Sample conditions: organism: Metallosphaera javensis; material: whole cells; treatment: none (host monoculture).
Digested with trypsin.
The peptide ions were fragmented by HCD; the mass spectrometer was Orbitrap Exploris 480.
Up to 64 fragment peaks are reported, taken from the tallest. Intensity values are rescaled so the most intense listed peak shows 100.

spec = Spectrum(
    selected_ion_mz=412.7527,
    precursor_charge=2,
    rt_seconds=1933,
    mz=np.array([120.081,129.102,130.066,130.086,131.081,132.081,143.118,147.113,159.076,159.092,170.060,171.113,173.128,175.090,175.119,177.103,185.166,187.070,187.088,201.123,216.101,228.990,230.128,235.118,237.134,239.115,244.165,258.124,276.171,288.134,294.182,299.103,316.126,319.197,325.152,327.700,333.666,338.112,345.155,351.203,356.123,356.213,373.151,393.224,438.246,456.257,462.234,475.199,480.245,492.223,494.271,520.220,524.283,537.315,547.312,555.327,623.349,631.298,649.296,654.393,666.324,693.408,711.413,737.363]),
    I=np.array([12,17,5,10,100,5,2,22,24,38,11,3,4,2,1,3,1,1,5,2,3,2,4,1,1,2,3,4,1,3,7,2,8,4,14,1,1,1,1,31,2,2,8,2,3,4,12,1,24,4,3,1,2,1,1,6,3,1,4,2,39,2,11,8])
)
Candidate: LGVVHTAK
Confidence: good
Modifications: none | Calculated mass: 823.4916 Da | Precursor error: -0.9 ppm | Share of listed intensity explained: 18% | Bonds covered: 6 of 7 | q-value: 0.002 | Peptide ends: one end was not made by the enzyme
Marked peaks:
129.10	y(1)-H2O
130.09	y(1)-NH3
143.12	a(2)
147.11	y(1)
171.11	b(2)
201.12	y(2)-NH3
319.20	y(3)
327.70	y(6)^2
356.21	y(7)^2
438.25	y(4)-H2O
456.26	y(4)
537.32	y(5)-H2O
555.33	y(5)
654.39	y(6)
693.41	y(7)-H2O
711.41	y(7)